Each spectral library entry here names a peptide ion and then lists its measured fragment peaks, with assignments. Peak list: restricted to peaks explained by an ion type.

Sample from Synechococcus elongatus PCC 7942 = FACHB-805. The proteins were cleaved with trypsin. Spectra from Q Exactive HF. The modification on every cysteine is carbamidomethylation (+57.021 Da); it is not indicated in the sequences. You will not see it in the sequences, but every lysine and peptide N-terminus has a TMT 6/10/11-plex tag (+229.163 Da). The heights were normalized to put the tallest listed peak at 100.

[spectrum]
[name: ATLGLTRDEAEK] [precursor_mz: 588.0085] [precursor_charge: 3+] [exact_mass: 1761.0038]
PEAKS
112.087, 11 imm R-NH3
230.170, 100 cleaved tag
273.212, 7 a(1)+
301.208, 12 b(1)+
376.276, 58 y(1)+
402.257, 8 b(2)+
487.308, 10 y(2)-H2O+
505.318, 43 y(2)+
515.338, 9 b(3)+
572.361, 22 b(4)+
576.356, 16 y(3)+
685.445, 14 b(5)+
705.399, 10 y(4)+
820.430, 10 y(5)+
Posterior probability: 99%

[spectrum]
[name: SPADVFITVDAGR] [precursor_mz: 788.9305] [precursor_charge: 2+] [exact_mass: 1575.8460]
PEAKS
112.087, 7 imm R-NH3
120.081, 28 imm F
158.092, 12 y(1)-NH3+
175.119, 33 y(1)+
215.114, 5 y(2)-NH3+
230.170, 100 cleaved tag
244.093, 34 DAG internal
284.124, 12 PAD internal
289.207, 20 a(1)+
303.178, 58 y(3)+
316.150, 3 TVD internal
317.202, 31 b(1)+
383.192, 6 PADV internal
530.261, 4 PADVF internal
600.319, 28 b(4)+
618.321, 4 y(6)+
671.393, 5 a(5)+
699.388, 14 b(5)+
731.405, 4 y(7)+
846.456, 14 b(6)+
878.473, 4 y(8)+
977.541, 12 y(9)+
1075.539, 14 y(10)-NH3+
1260.659, 10 y(12)+
1261.661, 14 y(12)+ isotope
Posterior probability: 99%

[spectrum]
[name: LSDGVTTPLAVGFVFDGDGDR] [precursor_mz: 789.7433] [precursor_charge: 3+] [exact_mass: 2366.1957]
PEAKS
120.081, 94 imm F
158.093, 25 y(1)-NH3+
175.119, 97 y(1)+
228.135, 14 AVG internal
230.170, 100 cleaved tag
282.181, 40 PLA internal
343.255, 15 b(1)+
347.168, 80 y(3)+
391.161, 32 y(7)++
519.216, 76 y(5)+
545.313, 28 b(3)+
602.335, 56 b(4)+
634.243, 14 y(6)+
673.409, 25 a(5)+
701.403, 52 b(5)+
781.312, 35 y(7)+
784.440, 35 b(6)-H2O+
802.449, 36 b(6)+
880.378, 18 y(8)+
885.488, 50 b(7)-H2O+
903.498, 55 b(7)+
1027.449, 16 y(9)+
1084.470, 43 y(10)+
1183.538, 17 y(11)+
1254.577, 13 y(12)+
Posterior probability: 99%

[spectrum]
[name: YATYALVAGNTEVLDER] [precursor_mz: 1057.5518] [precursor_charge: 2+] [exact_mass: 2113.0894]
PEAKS
112.087, 4 imm R-NH3
136.076, 2 imm Y
158.092, 4 y(1)-NH3+
175.119, 35 y(1)+
229.119, 2 EV internal
230.170, 56 cleaved tag
286.151, 5 y(2)-H2O+
287.135, 6 y(2)-NH3+
304.162, 100 y(2)+
336.155, 3 ATY internal
365.239, 17 a(1)+
393.233, 33 b(1)+
402.162, 4 y(3)-NH3+
407.192, 2 ATYA internal
419.189, 4 y(3)+
436.276, 8 a(2)+
464.271, 25 b(2)+
515.246, 2 y(4)-NH3+
532.273, 3 y(4)+
537.324, 5 a(3)+
547.308, 6 b(3)-H2O+
565.318, 24 b(3)+
631.341, 7 y(5)+
700.387, 7 a(4)+
710.371, 5 b(4)-H2O+
728.381, 20 b(4)+
760.383, 2 y(6)+
771.424, 3 a(5)+
799.419, 34 b(5)+
861.432, 2 y(7)+
884.508, 3 a(6)+
912.503, 27 b(6)+
1011.572, 14 b(7)+
1032.495, 7 y(9)+
1049.046, 3 precursor-NH3++
1082.609, 6 b(8)+
1103.533, 12 y(10)+
1139.630, 2 b(9)+
1202.601, 8 y(11)+
1315.686, 7 y(12)+
1386.723, 8 y(13)+
1549.786, 4 y(14)+
1550.788, 5 y(14)+ isotope
1650.834, 4 y(15)+
1651.837, 6 y(15)+ isotope
1721.873, 5 y(16)+
1722.875, 7 y(16)+ isotope
Posterior probability: 99%

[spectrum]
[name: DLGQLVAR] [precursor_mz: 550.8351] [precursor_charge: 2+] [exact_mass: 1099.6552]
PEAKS
112.087, 14 imm R-NH3
157.108, 4 y(1)-H2O+
158.093, 27 y(1)-NH3+
175.119, 100 y(1)+
229.130, 17 y(2)-NH3+
230.170, 56 cleaved tag
246.156, 8 y(2)+
299.172, 15 LGQ internal
317.202, 9 a(1)+
328.199, 4 y(3)-NH3+
345.197, 27 b(1)+
345.223, 5 y(3)+
412.255, 4 LGQL internal
430.286, 5 a(2)+
458.281, 9 b(2)+
487.308, 14 a(3)+
515.303, 33 b(3)+
615.367, 12 a(4)+
643.360, 71 b(4)+
728.451, 14 a(5)+
756.442, 24 b(5)+
756.474, 32 y(7)+
855.515, 13 b(6)+
Posterior probability: 99%

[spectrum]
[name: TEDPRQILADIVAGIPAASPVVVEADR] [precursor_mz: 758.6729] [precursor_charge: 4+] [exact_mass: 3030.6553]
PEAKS
141.102, 19 PA-CO internal
143.118, 7 VA-CO internal
158.093, 8 y(1)-NH3+
169.097, 27 PA internal
169.134, 11 PV-CO internal
171.113, 5 VA internal
175.119, 40 y(1)+
183.149, 19 IP-CO internal
185.092, 5 SP internal
197.128, 14 PV internal
211.144, 19 IP internal
214.155, 8 QI-CO internal
229.119, 5 DI internal
230.170, 42 cleaved tag
240.134, 14 PAA internal
242.150, 7 QI internal
296.197, 7 PVV internal
327.166, 7 PAAS internal
361.183, 7 y(3)+
575.288, 100 b(3)+
589.293, 7 y(5)+
684.870, 57 b(10)++
688.363, 8 y(6)+
741.412, 35 b(11)++
787.432, 4 y(7)+
790.946, 15 b(12)++
826.464, 13 b(13)++
854.976, 36 b(14)++
884.484, 30 y(8)+
971.516, 10 y(9)+
1042.554, 14 y(10)+
1113.590, 8 y(11)+
1210.643, 45 y(12)+
Posterior probability: 99%